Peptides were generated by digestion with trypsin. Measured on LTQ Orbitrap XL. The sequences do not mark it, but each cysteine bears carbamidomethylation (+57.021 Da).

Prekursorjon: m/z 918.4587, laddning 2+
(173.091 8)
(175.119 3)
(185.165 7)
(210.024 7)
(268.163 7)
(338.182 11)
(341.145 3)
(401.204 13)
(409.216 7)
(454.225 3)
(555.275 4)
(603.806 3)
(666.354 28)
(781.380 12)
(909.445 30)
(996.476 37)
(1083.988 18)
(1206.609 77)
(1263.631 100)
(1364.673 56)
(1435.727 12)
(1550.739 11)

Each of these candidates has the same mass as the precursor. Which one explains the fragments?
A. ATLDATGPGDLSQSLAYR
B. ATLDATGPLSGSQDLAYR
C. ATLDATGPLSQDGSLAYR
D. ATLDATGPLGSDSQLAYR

ATLDATGPLSQDGSLAYR, labeled C. Matches among the b and y ions: 12 for A, 14 for B, 16 for C and 13 for D.

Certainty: almost certain
Peak annotations:
y1 175.119
y2 338.182
y3 409.216
y6 666.354
y7 781.380
y8 909.445
y9 996.476
y10^2+ 555.275
y11 1206.609
y11^2+ 603.806
y12 1263.631
y13 1364.673
y14 1435.727
y15 1550.739
b2 173.091
b4 401.204
b3-H2O 268.163
b5-H2O 454.225